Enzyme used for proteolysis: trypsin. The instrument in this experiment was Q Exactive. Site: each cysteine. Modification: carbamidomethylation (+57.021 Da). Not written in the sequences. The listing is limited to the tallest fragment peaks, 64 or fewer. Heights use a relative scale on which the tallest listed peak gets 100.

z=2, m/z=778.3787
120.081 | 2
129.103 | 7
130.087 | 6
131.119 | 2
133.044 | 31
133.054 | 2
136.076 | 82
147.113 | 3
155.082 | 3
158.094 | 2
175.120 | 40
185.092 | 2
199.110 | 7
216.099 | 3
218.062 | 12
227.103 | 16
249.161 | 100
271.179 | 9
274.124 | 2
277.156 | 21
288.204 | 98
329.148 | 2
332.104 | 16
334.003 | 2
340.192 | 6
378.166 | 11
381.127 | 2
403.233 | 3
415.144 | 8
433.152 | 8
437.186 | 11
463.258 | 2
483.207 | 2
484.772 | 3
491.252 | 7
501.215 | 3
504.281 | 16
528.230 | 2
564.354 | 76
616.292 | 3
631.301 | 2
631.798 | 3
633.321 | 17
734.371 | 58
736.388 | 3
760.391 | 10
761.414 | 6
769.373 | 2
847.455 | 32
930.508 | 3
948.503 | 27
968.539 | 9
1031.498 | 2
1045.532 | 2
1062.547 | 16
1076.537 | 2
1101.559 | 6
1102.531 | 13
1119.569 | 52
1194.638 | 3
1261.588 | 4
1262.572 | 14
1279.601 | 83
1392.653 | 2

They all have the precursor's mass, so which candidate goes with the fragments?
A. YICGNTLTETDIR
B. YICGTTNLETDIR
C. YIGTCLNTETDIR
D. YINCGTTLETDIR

Best fit: A

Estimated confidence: near certain, 99%
Fragment matches:
ion	m/z
a2	249.161
y2	288.204
y11	1279.601
Imm-Y	136.076
y6	734.371
y10	1119.569
y1	175.120
y7	847.455
Imm-C(cam)	133.044
y8	948.503
b2	277.156
y5	633.321
y9	1062.547
internal-CGN	332.104
y4	504.281
y11-NH3	1262.572
internal-CG	218.062
b3	437.186
y2-NH3	271.179
internal-CGNT	433.152
y10-H2O	1101.559
y11-H2O	1261.588
y5-NH3	616.292
internal-NT	216.099
y3	403.233
y1-NH3	158.094
internal-IC	274.124
prec-H2O++	769.373
y11-H2O++	631.301